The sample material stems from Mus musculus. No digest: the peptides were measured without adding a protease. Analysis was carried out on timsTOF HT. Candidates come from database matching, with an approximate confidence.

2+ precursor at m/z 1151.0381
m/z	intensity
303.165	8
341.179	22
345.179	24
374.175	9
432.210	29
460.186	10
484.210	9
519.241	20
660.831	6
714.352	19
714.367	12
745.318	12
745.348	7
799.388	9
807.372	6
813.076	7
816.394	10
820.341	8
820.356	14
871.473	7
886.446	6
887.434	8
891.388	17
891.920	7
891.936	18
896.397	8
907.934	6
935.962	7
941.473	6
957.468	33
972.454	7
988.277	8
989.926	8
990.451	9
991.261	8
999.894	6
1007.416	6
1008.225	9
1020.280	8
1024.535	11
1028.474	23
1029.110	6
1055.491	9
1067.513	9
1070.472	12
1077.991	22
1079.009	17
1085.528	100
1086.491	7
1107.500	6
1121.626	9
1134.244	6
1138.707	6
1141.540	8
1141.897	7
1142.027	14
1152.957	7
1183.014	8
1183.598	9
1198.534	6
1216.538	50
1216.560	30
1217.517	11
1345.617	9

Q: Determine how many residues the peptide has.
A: The peptide has 22 residues.

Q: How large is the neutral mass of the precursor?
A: 2300.062 Da, found by subtracting 1.00728 from the m/z and multiplying the difference by 2.

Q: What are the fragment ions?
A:
y3 +GVQ: 303.17
y4 +E: 432.21
y5 +S: 519.24
y7 +DW: 820.34
y8 +A: 891.39
y9 +V: 990.45
y11 +PE: 1216.54
b4: 341.18
b7 +PEF: 714.35
b9 +TA: 886.45
b10 +A: 957.47
b11 +Q: 1085.53
y9-H2O: 972.45
y11-H2O: 1198.53
b11-H2O: 1067.51
prec-H2O²⁺: 1142.03
int(ADWS): 460.19

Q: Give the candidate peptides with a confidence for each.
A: TAPAPEFTAAQPEVADWSEGVQ (0.99)

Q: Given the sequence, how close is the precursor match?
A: Theory gives m/z 1151.0371; the error is then +0.8 ppm.

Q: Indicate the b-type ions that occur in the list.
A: b4, b7, b9, b10 and b11.

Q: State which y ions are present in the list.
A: y3, y4, y5, y7, y8, y9 and y11.

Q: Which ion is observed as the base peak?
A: Assignment for m/z 1085.528: b11, i.e. the first 11 residues (TAPAPEFTAAQ), charge 1+.